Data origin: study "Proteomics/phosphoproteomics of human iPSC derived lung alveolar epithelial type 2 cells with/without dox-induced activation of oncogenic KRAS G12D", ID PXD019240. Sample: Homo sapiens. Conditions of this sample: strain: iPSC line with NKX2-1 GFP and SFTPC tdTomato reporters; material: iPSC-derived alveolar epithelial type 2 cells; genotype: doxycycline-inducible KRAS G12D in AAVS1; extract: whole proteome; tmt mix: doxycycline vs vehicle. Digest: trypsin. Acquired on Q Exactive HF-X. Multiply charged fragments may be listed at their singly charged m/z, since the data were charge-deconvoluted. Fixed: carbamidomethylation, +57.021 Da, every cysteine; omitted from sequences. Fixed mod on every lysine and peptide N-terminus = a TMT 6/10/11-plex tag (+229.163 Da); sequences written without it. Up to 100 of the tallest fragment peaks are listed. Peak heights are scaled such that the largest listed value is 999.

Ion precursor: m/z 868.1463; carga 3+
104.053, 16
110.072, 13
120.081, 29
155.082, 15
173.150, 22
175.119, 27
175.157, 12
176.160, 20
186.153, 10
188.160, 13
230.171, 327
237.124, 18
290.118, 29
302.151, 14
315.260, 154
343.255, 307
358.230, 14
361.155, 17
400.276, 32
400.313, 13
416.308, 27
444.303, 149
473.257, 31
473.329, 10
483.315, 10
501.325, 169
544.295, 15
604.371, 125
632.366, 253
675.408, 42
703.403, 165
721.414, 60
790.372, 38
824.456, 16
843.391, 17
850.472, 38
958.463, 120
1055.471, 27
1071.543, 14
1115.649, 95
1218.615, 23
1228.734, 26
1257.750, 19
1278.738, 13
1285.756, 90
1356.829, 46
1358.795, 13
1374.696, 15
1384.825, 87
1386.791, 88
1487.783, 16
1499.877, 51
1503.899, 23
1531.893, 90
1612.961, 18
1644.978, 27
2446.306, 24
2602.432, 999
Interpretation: QDAVKDLGVFIPAPMAQGMR [very strong]
Formula: C110[13C]8H194N28[15N]2O31S2
Error: -0.2 ppm
Matched intensity: 52%
Backbone bonds with an ion: 11 of 19
From protein: Eukaryotic translation initiation factor 4 gamma 2 (EIF4G2, P78344)
Taxon: Homo sapiens
Observed mass: 2601.417 Da
Labelled peaks: y1 175.119; y7 790.372; y9 958.463; y10 1071.543; y11 1218.615; y13 1374.696; y14 1487.783; b1 358.230; b2 473.257; b3 544.295; b6 1115.649; b7 1228.734; b8 1285.756; b9 1384.825; b10 1531.893; b11 1644.978; a9 1356.829; a10 1503.899; precursor 2602.432; imm. M 104.053; imm. F 120.081; tag ion 230.171